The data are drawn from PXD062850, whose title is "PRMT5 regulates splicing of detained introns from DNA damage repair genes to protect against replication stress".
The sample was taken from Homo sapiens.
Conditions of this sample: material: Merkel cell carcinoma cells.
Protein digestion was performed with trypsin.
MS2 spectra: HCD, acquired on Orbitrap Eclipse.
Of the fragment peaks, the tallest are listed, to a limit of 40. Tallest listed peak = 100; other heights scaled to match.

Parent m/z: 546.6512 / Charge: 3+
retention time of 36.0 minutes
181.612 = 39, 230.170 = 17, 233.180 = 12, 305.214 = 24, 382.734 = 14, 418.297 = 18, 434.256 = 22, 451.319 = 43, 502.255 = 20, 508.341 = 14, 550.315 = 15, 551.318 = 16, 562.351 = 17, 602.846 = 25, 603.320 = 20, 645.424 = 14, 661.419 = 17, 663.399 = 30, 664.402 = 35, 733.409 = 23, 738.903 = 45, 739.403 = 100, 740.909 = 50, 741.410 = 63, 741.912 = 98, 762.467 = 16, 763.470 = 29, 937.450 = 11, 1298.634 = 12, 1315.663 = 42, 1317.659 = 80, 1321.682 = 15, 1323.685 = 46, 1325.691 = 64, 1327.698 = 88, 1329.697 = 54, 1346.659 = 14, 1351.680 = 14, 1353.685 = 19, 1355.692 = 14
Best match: none found
Neutral mass: 1636.932 Da